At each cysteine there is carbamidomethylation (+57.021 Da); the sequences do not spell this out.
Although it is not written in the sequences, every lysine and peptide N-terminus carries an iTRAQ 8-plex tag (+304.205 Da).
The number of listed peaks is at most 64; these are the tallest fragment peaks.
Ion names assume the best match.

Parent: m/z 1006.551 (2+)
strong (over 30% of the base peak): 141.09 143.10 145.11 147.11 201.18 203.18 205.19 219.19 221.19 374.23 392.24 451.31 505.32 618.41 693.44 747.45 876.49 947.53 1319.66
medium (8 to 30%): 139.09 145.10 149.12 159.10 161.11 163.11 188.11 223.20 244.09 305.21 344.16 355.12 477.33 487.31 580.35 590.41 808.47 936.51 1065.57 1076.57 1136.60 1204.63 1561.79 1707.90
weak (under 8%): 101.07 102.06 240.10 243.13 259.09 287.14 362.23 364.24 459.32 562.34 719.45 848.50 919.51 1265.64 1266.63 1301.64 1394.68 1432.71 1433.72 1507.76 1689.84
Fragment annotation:
y1+	451.31
y2+	580.35
y3+	693.44
y4+	808.47
y5+	936.51
y6+	1065.57
y7+	1136.60
y8+	1265.64
y9+	1394.68
y10+	1507.76
b1+	392.24
b2+	505.32
b3+	618.41
b4+	747.45
b5+	876.49
b6+	947.53
b7+	1076.57
b8+	1204.63
b9+	1319.66
b11+	1561.79
y2-H2O+	562.34
y5-NH3+	919.51
b2-H2O+	487.31
b9-H2O+	1301.64
a1+	364.24
a2+	477.33
a3+	590.41
a4+	719.45
a5+	848.50
int. LE	243.13
int. QD	244.09
int. EE	259.09
Q immonium	101.07
E immonium	102.06
y8+ isotope	1266.63
Candidate: SLLEEAEQDLEK
Assignment confidence: 0.99
Next best: nothing close
Calculated mass: 2011.0935 Da
Explained intensity: 51%
Backbone bonds with an ion: 11 of 11
Source protein: Band 7 domain-containing protein (MAE_36860, B0JNS8)
Precursor neutral mass: 2011.087 Da
Order not fixed by the main ion series: none

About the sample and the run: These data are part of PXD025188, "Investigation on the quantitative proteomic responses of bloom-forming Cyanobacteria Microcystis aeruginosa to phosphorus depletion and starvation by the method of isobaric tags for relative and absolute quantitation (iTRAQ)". Sample from Microcystis aeruginosa. Sample details: strain: FACHB-905; material: cells; medium: BG-11 with varied phosphorus; time: 7 days; mixed conditions: phosphorus 5.4 mg/L (2 replicates), 0.054 mg/L (3 replicates), 0 mg/L (3 replicates); fraction: SCX fraction 6. The enzyme used for digestion was trypsin. The instrument in this experiment was Q Exactive HF; ions were fragmented by HCD.